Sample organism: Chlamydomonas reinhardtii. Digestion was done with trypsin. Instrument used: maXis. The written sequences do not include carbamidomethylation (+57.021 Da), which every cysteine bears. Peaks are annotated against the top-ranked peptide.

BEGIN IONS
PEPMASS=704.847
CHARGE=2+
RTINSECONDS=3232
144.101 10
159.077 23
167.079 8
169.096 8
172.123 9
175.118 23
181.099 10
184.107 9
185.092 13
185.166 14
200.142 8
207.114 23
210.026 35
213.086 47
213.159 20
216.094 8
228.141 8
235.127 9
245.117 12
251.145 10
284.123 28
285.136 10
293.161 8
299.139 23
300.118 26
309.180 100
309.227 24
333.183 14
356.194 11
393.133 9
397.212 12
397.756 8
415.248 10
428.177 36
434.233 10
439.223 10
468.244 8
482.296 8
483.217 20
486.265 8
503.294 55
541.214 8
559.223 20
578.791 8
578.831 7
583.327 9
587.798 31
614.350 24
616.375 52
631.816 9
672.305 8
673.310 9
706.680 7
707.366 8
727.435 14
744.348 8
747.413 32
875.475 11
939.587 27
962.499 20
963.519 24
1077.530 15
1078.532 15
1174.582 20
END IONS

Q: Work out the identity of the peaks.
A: 175.12 -> y1 +R; 333.18 -> y3 +AS; 503.29 -> y5 +AV; 616.38 -> y6 +L; 747.41 -> y7 +M; 875.48 -> y8 +Q; 962.50 -> y9 +S; 1077.53 -> y10 +D; 1174.58 -> y11 +P; 587.80 -> y11++; 486.27 -> y5-NH3; 578.79 -> y11-H2O++; 207.11 -> a2; 300.12 -> int. SPD; 428.18 -> int. PDSQ; 1078.53 -> y10 iso1

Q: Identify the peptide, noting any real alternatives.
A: FSPDSQMLAVASR (confidence 0.99)

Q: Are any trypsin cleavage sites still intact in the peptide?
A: No site was missed.

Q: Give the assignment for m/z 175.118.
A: Assignment for m/z 175.118: y1, i.e. the last residue (R), charge 1+.

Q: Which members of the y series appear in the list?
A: y1, y3, y5, y6, y7, y8, y9, y10 and y11.